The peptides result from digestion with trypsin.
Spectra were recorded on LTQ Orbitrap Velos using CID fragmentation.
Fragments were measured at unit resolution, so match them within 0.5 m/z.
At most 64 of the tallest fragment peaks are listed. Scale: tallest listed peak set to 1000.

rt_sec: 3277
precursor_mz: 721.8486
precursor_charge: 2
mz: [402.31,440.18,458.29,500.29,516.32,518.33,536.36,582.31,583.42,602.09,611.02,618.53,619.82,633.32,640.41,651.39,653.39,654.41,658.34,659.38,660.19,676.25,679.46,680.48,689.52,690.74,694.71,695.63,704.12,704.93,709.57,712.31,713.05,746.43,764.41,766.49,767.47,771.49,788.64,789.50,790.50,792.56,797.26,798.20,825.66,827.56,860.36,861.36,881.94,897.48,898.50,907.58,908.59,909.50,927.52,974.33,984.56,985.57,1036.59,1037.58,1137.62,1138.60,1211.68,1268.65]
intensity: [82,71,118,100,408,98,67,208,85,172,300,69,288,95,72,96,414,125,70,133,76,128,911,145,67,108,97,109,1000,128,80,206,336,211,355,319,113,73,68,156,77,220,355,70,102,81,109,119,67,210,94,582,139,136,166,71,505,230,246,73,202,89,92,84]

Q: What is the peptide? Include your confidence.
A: GFTTEDIYNNLR [very strong]

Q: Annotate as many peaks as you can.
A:
y5 679.46
y7 907.58
y4 516.32
b7 764.41
parent-H2O++ 713.05
y10-H2O++ 611.02
y10++ 619.82
y8 1036.59
y6 792.56
b7-H2O 746.43
y9 or b10-H2O 1137.62
b8 927.52
y5 isotope 680.48
y7 isotope 908.59
b5-H2O 518.33
b6 651.39
b6-H2O 633.32
b11 1268.65
y3 402.31
y8 isotope 1037.58
b5 536.36